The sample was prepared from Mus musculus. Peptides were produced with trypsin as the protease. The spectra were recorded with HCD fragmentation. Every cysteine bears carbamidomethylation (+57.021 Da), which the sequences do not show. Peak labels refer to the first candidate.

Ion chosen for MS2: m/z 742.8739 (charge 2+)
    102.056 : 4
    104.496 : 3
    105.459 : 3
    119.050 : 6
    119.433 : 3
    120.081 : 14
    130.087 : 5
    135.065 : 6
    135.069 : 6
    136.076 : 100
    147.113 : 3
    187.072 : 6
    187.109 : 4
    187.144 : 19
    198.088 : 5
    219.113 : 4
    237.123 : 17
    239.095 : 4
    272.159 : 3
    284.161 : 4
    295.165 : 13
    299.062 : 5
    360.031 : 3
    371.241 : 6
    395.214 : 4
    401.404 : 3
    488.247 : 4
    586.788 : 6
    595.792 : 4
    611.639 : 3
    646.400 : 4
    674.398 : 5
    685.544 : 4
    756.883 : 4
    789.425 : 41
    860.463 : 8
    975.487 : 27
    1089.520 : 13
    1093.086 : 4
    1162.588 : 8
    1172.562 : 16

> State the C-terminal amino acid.
Leucine or isoleucine (L/I).

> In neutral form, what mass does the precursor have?
1483.733 Da, obtained as 2 × (m/z − 1.00728).

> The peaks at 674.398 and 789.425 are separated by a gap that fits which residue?
The two peaks differ by 115.027; this matches aspartate (D), residue mass 115.027.

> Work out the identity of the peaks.
295.165 y2+ +YI; 371.241 b3+ +TLR; 674.398 b6+ +FGV; 789.425 b7+ +D; 395.214 b7++; 860.463 b8+ +A; 975.487 b9+ +D; 488.247 b9++; 1089.520 b10+ +N; 595.792 b11++ +T; 1172.562 b11-H2O+; 586.788 b11-H2O++; 187.144 a2+; 646.400 a6+; 187.072 int(DA); 120.081 imm(F); 136.076 imm(Y)

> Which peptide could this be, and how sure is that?
TLRFGVDADNTYI
How sure: 0.99
Next best: none in contention

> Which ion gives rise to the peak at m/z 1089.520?
m/z 1089.520, ion b10+, the first 10 residues (TLRFGVDADN), charge 1+.

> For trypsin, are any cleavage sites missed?
The sequence shows 1: after R3.

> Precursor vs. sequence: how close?
m/z (calc) = 742.8726; error = +1.7 ppm.